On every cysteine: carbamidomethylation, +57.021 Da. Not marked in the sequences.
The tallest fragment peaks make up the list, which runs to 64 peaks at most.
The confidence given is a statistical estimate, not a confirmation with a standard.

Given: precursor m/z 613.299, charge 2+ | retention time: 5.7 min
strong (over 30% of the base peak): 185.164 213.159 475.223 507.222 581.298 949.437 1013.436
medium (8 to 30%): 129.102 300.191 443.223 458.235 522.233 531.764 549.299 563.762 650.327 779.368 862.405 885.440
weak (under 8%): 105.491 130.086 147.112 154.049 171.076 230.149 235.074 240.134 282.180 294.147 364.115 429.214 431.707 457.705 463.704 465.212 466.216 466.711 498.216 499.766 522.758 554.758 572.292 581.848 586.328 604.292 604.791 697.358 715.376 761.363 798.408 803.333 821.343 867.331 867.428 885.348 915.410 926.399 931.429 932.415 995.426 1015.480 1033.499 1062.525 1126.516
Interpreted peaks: 147.11 y1 +K, 294.15 y2 +M(+15.99), 465.21 y4 +GN, 522.23 y5 +G, 650.33 y6 +K, 779.37 y7 +E, 926.40 y8 +M(+15.99), 463.70 y8^2+, 1013.44 y9 +S, 507.22 y9^2+, 1126.52 y10 +I, 563.76 y10^2+, 213.16 b2 +VI, 300.19 b3 +S, 129.10 y1-H2O, 130.09 y1-NH3, 230.15 y2-CH4SO, 458.24 y5-CH4SO, 586.33 y6-CH4SO, 715.38 y7-CH4SO, 761.36 y7-H2O, 862.41 y8-CH4SO, 431.71 y8-CH4SO^2+, 949.44 y9-CH4SO, 995.43 y9-H2O, 475.22 y9-CH4SO^2+, 498.22 y9-H2O^2+, 1062.53 y10-CH4SO, 531.76 y10-CH4SO^2+, 554.76 y10-H2O^2+, 282.18 b3-H2O, 429.21 b4-H2O, 1015.48 b10-CH4SO, 185.16 a2, 581.30 precursor-CH4SO^2+, 604.29 precursor-H2O^2+, 235.07 internal SM(+15.99), 364.12 internal SM(+15.99)E
Suggested sequence: VISM(+15.99)EKGGNM(+15.99)K
Confidence: 0.99
Could also be: none
Calculated mass: 1224.5842 Da; Intensity explained: 82%; Residues whose order the peaks leave open: G8-N9

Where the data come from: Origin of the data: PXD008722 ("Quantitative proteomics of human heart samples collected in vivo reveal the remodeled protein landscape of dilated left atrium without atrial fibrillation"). The analysed material came from Homo sapiens. Conditions of this sample: material: right atrium biopsy; clinical group: mitral valve regurgitation; fraction: 12. Digestion was done with trypsin. These are HCD spectra acquired on Q Exactive.